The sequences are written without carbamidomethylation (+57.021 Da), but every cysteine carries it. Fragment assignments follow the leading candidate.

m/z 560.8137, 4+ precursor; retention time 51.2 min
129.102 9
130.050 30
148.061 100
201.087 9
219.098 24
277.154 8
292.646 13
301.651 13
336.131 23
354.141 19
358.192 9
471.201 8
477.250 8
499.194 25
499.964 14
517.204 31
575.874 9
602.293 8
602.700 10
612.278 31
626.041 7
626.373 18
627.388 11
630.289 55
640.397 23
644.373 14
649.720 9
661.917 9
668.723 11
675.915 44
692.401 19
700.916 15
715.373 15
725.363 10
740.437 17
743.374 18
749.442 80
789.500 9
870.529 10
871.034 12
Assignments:
* 148.061 = y1+ +E
* 219.098 = y2+ +A
* 644.373 = y12++
* 700.916 = y13++ +L
* 749.442 = y14++ +P
* 499.964 = y14+++
* 354.141 = b3+ +ESH
* 517.204 = b4+ +Y
* 630.289 = b5+ +L
* 743.374 = b6+ +L
* 130.050 = y1-H2O+
* 201.087 = y2-H2O+
* 692.401 = y13-NH3++
* 336.131 = b3-H2O+
* 499.194 = b4-H2O+
* 612.278 = b5-H2O+
* 725.363 = b6-H2O+
* 602.293 = a5+
* 277.154 = YL internal
Peptide: ESHYLLPLGRKKGAKLTEAE - 90%
Modified residues: none
Chemical formula: C100H166N28O30
Error: -3.0 ppm
Explained intensity: 66%
Bonds covered: 8 of 19
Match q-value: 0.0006
Order taken from the database: E1-H3, G9-E18

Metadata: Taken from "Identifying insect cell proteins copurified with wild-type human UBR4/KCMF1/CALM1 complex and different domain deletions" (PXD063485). The sample was sourced from Trichoplusia ni. Experimental condition: strain: High Five cells; material: purified recombinant human UBR4/KCMF1/CALM1 complex with copurified insect proteins; extract: HisTrap affinity and size-exclusion purification. Digestion enzyme: Asp-N. Recorded with HCD fragmentation (instrument: Orbitrap Exploris 480).